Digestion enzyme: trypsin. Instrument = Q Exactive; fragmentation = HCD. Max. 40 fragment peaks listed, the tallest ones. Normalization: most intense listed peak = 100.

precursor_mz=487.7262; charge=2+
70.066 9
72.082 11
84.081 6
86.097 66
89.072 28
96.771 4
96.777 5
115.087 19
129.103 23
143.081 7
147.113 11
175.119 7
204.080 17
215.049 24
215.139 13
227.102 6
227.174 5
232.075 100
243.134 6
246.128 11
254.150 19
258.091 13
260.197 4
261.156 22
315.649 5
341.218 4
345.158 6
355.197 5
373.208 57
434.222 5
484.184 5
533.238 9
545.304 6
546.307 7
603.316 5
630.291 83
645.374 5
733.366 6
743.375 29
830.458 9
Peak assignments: 147.113 [y1], 373.208 [y3], 533.238 [y4], 630.291 [y5], 315.649 [y5++], 743.375 [y6], 232.075 [b2], 345.158 [b3], 129.103 [y1-H2O], 355.197 [y3-H2O], 204.080 [a2], 227.102 [internal-PE], 258.091 [internal-PC(cam)], 484.184 [internal-PC(cam)PE], 70.066 [Imm-P], 84.081 [Imm-K-NH3], 86.097 [Imm-L/I]
Match: AC(cam)IPC(cam)PEK (almost certain, 99%)
Mods: carbamidomethylation on C2 and carbamidomethylation on C5 | Formula: C40H67N11O13S2 | Error: +1.8 ppm